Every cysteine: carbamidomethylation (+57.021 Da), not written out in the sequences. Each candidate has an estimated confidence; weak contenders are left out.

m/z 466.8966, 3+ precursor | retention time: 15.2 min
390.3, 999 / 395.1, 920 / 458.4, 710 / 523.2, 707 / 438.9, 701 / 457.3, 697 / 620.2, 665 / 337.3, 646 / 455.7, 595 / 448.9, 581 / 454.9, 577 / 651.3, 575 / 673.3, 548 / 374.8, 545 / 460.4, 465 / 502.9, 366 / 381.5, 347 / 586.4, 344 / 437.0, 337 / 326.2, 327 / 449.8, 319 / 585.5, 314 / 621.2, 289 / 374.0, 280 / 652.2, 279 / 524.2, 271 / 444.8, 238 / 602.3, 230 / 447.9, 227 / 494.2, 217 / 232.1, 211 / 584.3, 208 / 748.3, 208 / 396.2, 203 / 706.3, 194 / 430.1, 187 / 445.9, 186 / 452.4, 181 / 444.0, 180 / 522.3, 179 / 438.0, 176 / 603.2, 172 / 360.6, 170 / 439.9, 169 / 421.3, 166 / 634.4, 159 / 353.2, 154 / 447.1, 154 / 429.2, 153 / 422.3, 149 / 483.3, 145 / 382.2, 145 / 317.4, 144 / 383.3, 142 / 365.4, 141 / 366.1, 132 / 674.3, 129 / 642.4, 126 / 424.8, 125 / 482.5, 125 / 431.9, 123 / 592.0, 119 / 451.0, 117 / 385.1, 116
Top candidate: INQTYQQQYGR
Assignment confidence: 0.99
Other possibilities: none found
Chemical formula: C60H91N19O20 | Calculated monoisotopic mass: 1397.6688 Da | Backbone bonds with an ion: 8 of 10 | Organism: Mus musculus | Precursor neutral mass: 1397.668 Da
Assigned peaks:
- y2, 232.1
- y3, 395.1
- y4, 523.2
- y5, 651.3
- y5++, 326.2
- y6++, 390.3
- y8++, 522.3
- y9++, 586.4
- b4, 457.3
- b5, 620.2
- b6, 748.3
- b6++, 374.8
- b7++, 438.9
- b8++, 502.9
- b9++, 584.3
- b5-H2O, 602.3
- y3 iso1, 396.2
- y4 iso1, 524.2
- b5 iso1, 621.2
- y5 iso1, 652.2

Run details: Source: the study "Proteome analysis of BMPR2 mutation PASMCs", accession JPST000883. Organism(s): Mus musculus. Conditions of this sample: material: pulmonary artery smooth muscle cells; treatment: hypoxia. Peptides were generated by digestion with trypsin. Note that the instrument was Orbitrap Fusion ETD. Fragment m/z values are accurate only to about 0.5.